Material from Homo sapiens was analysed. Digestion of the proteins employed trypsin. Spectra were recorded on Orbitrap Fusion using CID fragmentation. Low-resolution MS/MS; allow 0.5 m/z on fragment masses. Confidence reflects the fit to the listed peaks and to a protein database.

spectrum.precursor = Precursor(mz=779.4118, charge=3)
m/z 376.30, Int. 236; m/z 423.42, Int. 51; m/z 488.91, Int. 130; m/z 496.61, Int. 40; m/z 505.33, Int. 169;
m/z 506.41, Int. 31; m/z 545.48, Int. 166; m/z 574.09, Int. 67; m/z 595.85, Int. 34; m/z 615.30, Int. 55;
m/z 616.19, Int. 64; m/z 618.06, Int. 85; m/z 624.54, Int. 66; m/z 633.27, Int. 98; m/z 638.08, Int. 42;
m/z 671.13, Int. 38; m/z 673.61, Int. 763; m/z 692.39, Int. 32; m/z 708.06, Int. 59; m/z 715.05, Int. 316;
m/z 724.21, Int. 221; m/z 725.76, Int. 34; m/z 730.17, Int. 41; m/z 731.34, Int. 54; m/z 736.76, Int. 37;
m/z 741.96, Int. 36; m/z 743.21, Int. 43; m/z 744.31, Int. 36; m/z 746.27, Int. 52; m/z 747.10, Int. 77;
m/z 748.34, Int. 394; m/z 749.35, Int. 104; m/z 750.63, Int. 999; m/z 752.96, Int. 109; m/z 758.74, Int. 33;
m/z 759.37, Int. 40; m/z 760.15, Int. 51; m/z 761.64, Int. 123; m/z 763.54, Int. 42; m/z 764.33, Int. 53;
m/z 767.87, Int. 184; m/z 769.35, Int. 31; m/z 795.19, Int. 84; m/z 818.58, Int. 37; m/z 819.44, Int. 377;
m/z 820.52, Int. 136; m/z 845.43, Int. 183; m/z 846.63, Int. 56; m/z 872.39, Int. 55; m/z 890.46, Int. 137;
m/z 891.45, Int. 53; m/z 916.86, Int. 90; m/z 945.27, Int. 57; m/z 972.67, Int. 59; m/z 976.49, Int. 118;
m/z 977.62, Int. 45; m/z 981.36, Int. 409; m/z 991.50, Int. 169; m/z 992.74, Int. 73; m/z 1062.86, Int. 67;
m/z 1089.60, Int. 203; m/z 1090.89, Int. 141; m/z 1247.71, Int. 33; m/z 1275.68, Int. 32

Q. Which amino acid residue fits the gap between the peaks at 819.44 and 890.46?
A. The two peaks differ by 71.02; this matches alanine (A), residue mass 71.04.

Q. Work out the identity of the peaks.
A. 376.30 y1 +K(tmt), 505.33 y2 +E, 633.27 y3 +Q, 748.34 y4 +D, 819.44 y5 +A, 890.46 y6 +A, 991.50 y7 +T, 595.85 y9(2+) +QA, 1247.71 y10 +G, 624.54 y10(2+), 746.27 y12(2+) +MI, 845.43 b6, 976.49 b7 +M, 488.91 b7(2+), 1089.60 b8 +I, 545.48 b8(2+), 673.61 b11(2+) +GQA, 724.21 b12(2+) +T, 759.37 b13(2+) +A, 795.19 b14(2+) +A, 916.86 b16(2+) +DQ, 981.36 b17(2+) +E, 731.34 y4-NH3, 872.39 y6-H2O, 715.05 b12-H2O(2+), 750.63 b13-H2O(2+), 506.41 y2 iso1, 749.35 y4 iso1, 820.52 y5 iso1, 891.45 y6 iso1, 977.62 b7 iso1

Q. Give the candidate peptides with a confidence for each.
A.
1) (tmt)-DSSVGK(ac)MIGQATAADQEK(tmt) (confidence 99%)

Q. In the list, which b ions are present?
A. b6, b7, b8, b11, b12, b13, b14, b16 and b17.

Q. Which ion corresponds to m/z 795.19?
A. Assignment for m/z 795.19: b14(2+), i.e. the first 14 residues (DSSVGKMIGQATAA), charge 2+.